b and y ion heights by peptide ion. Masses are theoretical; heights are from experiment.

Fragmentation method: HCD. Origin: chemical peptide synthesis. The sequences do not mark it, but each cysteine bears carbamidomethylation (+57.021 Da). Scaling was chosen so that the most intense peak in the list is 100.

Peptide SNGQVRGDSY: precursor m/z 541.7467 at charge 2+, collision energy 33
MZ=182.081 | intensity=68 | ann=y1
MZ=202.082 | intensity=37 | ann=b2
MZ=259.104 | intensity=24 | ann=b3
MZ=269.113 | intensity=30 | ann=y2
MZ=597.263 | intensity=38 | ann=y5
MZ=696.331 | intensity=48 | ann=y6
MZ=814.380 | intensity=21 | ann=b8
MZ=824.390 | intensity=12 | ann=y7
MZ=881.411 | intensity=100 | ann=y8
MZ=901.412 | intensity=18 | ann=b9

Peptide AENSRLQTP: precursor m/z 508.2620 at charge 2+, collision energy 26
MZ=116.071 | intensity=90 | ann=y1
MZ=201.087 | intensity=31 | ann=b2
MZ=217.118 | intensity=59 | ann=y2
MZ=400.206 | intensity=9 | ann=b7++
MZ=450.730 | intensity=26 | ann=b8++
MZ=558.263 | intensity=9 | ann=b5
MZ=671.347 | intensity=12 | ann=b6
MZ=701.394 | intensity=15 | ann=y6
MZ=799.406 | intensity=72 | ann=b7
MZ=815.437 | intensity=53 | ann=y7
MZ=900.453 | intensity=100 | ann=b8

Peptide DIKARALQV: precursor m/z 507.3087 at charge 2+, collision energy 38
MZ=118.086 | intensity=11 | ann=y1
MZ=229.118 | intensity=28 | ann=b2
MZ=246.145 | intensity=7 | ann=y2
MZ=292.679 | intensity=4 | ann=b5++
MZ=328.198 | intensity=2 | ann=b6++
MZ=384.740 | intensity=17 | ann=b7++
MZ=393.253 | intensity=26 | ann=y7++
MZ=428.250 | intensity=2 | ann=b4
MZ=448.769 | intensity=2 | ann=b8++
MZ=449.795 | intensity=4 | ann=y8++
MZ=584.352 | intensity=6 | ann=b5
MZ=586.367 | intensity=13 | ann=y5
MZ=655.389 | intensity=7 | ann=b6
MZ=657.404 | intensity=85 | ann=y6
MZ=768.473 | intensity=35 | ann=b7
MZ=785.499 | intensity=100 | ann=y7
MZ=896.531 | intensity=6 | ann=b8

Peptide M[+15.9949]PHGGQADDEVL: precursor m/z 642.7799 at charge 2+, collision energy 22
MZ=132.102 | intensity=3 | ann=y1
MZ=231.170 | intensity=14 | ann=y2
MZ=463.177 | intensity=8 | ann=b9++
MZ=527.698 | intensity=100 | ann=b10++
MZ=577.233 | intensity=83 | ann=b11++
MZ=624.256 | intensity=2 | ann=b6
MZ=695.293 | intensity=3 | ann=b7
MZ=810.320 | intensity=7 | ann=b8
MZ=925.347 | intensity=4 | ann=b9
MZ=1054.389 | intensity=50 | ann=b10
MZ=1153.458 | intensity=6 | ann=b11

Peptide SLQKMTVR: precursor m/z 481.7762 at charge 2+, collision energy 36
MZ=175.119 | intensity=36 | ann=y1
MZ=201.123 | intensity=25 | ann=b2
MZ=274.187 | intensity=9 | ann=y2
MZ=317.689 | intensity=3 | ann=y5++
MZ=329.182 | intensity=4 | ann=b3
MZ=375.235 | intensity=32 | ann=y3
MZ=381.718 | intensity=3 | ann=y6++
MZ=438.260 | intensity=5 | ann=y7++
MZ=506.276 | intensity=89 | ann=y4
MZ=588.317 | intensity=3 | ann=b5
MZ=634.370 | intensity=100 | ann=y5
MZ=762.429 | intensity=89 | ann=y6